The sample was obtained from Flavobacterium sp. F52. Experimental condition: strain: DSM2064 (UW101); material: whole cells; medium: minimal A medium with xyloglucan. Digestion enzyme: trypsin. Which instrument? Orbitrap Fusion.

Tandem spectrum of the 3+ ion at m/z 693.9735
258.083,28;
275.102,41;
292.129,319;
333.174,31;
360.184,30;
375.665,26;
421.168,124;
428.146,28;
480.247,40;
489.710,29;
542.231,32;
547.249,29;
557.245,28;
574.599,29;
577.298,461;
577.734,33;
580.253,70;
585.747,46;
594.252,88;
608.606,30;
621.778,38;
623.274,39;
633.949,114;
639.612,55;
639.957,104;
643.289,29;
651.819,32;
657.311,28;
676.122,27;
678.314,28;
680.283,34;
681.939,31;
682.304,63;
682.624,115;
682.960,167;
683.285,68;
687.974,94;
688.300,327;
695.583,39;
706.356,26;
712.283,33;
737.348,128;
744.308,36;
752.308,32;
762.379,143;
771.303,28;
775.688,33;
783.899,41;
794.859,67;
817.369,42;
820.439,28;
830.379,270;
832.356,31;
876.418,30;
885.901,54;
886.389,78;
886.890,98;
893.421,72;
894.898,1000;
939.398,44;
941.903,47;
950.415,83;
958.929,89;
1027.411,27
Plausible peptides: {"YQEADYKGTMMGQPFEGK": 0.99}
Elemental formula: C91H134N22O30S2; Calculated monoisotopic mass: 2078.9078 Da; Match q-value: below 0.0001
Fragment ions: 894.90 [y16++], 577.30 [y5], 688.30 [parent-NH3+++], 292.13 [b2], 830.38 [y15++], 762.38 [y7], 737.35 [y13++], 421.17 [b3], 886.89 [y16-NH3++ M+1], 687.97 [parent-H2O+++], 958.93 [y17++], 594.25 [b10++], 950.42 [y17-NH3++], 886.39 [y16-NH3++], 893.42 [y8], 794.86 [y14++], 885.90 [y16-H2O++], 585.75 [b10-NH3++], 275.10 [b2-NH3], 480.25 [y4], 752.31 [b13++], 333.17 [y3]